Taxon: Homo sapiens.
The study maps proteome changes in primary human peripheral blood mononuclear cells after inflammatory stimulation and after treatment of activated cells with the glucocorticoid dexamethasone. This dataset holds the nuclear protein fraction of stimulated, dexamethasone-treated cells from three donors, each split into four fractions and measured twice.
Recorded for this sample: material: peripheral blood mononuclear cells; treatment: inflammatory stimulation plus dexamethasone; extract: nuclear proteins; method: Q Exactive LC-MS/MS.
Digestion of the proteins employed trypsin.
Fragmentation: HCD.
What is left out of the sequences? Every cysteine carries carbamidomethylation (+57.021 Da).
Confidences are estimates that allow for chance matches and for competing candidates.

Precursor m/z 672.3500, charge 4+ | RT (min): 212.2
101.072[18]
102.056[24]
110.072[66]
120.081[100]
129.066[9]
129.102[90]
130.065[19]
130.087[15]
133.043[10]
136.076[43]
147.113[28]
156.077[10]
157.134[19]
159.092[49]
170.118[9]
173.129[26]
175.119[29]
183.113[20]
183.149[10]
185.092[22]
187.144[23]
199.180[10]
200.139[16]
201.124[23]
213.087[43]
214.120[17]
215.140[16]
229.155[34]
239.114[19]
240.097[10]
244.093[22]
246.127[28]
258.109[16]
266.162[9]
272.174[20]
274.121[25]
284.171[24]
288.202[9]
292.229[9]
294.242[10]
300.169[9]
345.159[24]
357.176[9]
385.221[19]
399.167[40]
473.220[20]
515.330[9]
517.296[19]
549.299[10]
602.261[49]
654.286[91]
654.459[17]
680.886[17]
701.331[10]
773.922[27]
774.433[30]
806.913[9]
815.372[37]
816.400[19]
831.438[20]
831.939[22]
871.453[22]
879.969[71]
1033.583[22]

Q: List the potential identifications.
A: CLAQEVNIPDWIVDLRHELTHK
Chance of being right: 0.99
Competing matches: none

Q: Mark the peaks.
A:
ion	m/z
y1+	147.113
y2+	284.171
y3+	385.221
y8+	1033.583
y8++	517.296
y11++	680.886
y12++	773.922
y13++	831.438
y14++	879.969
b2+	274.121
b3+	345.159
b4+	473.220
b5+	602.261
b6+	701.331
b7+	815.372
y1-H2O+	129.102
y1-NH3+	130.087
y2-H2O+	266.162
y14-NH3++	871.453
a1+	133.043
a2+	246.127
int. QEV	357.176
int. PDW	399.167
Q immonium	101.072
E immonium	102.056
H immonium	110.072
W immonium	159.092
y13++ M+1	831.939

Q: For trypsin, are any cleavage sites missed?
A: The count is 1, after R16.

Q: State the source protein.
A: Ribosomal biogenesis protein LAS1L (LAS1L, Q9Y4W2), residues 140 to 161.

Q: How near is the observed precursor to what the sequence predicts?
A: The error is +0.4 ppm relative to the theoretical m/z of 672.3497.